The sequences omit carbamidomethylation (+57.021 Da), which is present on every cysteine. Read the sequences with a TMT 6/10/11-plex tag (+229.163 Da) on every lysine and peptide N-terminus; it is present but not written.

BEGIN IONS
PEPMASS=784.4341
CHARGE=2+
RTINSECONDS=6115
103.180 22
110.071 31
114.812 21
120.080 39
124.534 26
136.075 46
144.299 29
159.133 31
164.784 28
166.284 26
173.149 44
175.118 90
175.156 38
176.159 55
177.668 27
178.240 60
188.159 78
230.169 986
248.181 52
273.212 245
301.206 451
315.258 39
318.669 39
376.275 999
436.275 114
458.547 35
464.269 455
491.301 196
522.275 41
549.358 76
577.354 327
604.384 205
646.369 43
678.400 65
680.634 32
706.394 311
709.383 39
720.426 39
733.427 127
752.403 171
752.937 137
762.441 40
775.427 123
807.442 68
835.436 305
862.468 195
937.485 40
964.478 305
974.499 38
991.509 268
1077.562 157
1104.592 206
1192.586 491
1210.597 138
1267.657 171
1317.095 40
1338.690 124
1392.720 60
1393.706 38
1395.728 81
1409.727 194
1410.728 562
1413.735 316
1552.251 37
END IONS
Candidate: AYLEEELDK (confidence 99%)
Modifications: only the fixed ones
Molecular formula: C65[13C]8H116N12[15N]2O23
Monoisotopic mass: 1566.8547 Da
Precursor mass error: -0.7 ppm
Matched intensity: 70%
Bond coverage: 8 of 8
Protein: Kynureninase (KYNU, A0ABI7Z8V6)
Residues: 85-93
Protein's organism: Felis catus
Observed mass: 1566.854 Da
Order not shown by the fragments: none
Fragment annotation:
m/z 136.075: immonium Y
m/z 230.169: whole tag
m/z 273.212: a1+
m/z 301.206: b1+
m/z 376.275: y1+
m/z 436.275: a2+
m/z 464.269: b2+
m/z 491.301: y2+
m/z 549.358: a3+
m/z 577.354: b3+
m/z 604.384: y3+
m/z 678.400: a4+
m/z 706.394: b4+
m/z 733.427: y4+
m/z 775.427: prec-H2O++
m/z 807.442: a5+
m/z 835.436: b5+
m/z 862.468: y5+
m/z 964.478: b6+
m/z 991.509: y6+
m/z 1077.562: b7+
m/z 1104.592: y7+
m/z 1192.586: b8+
m/z 1267.657: y8+

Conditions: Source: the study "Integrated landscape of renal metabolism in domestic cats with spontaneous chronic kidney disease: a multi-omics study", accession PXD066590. Sample organism: Felis catus. Recorded for this sample: material: kidney cortex. Protease used: trypsin. Mass spectrometer used: Orbitrap Fusion Lumos.